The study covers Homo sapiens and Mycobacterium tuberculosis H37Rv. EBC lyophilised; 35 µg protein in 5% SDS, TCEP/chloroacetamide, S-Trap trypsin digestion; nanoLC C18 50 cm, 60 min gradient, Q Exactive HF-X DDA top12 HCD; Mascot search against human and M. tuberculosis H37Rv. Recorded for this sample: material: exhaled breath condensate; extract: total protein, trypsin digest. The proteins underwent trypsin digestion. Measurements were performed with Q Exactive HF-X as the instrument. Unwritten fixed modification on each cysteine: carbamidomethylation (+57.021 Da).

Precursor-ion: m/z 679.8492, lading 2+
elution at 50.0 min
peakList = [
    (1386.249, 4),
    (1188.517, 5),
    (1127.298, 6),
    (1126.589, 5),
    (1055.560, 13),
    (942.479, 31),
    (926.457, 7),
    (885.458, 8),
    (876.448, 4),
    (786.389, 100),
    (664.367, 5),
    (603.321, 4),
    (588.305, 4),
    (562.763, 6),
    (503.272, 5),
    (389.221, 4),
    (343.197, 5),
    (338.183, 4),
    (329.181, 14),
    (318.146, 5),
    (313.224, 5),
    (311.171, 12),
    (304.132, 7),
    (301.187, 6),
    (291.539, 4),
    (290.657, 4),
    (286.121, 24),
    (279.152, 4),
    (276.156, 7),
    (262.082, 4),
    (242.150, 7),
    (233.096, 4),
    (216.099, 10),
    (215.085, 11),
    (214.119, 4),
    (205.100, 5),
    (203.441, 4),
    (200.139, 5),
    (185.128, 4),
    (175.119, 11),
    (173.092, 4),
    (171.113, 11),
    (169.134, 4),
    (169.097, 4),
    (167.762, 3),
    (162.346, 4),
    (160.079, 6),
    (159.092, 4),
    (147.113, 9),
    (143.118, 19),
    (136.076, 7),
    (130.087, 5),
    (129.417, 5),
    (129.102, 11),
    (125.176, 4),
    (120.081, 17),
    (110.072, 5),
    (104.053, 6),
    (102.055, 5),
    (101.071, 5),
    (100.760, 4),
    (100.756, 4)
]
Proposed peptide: MTALGVPGEAWAR (prob. 99%)
Modifications: none
Chemical formula: C60H95N17O17S
Precursor mass error: +1.9 ppm
Matched intensity: 51%
From protein: Phthiodiolone/phenolphthiodiolone dimycocerosates ketoreductase (Rv2951c, P9WIB7)
Position in protein: 271-283
Taxon: Mycobacterium tuberculosis
Measured neutral mass: 1357.684 Da
Order taken from the database: M1-T2, P7-E9, A10-A12
Matched peaks:
Imm-E	102.055
Imm-M	104.053
Imm-W	159.092
int(TA)	173.092
y1+	175.119
int(AL)	185.128
a2+	205.100
b2-H2O+	215.085
b2+	233.096
int(ALG)	242.150
b3-H2O+	286.121
b3+	304.132
int(GVPG)	311.171
int(TALG)	343.197
y4+	503.272
y7+	786.389
y8+	885.458
y9+	942.479
y10+	1055.560
Probably co-isolated: AVM[Oxidation]DDFAAFVEK (2+, m/z 679.82): y1+ 147.113, b2+ 171.113, y2+ 276.156, b3+ 318.146, y6+ 664.367, y8+ 926.457, y10+ 1188.517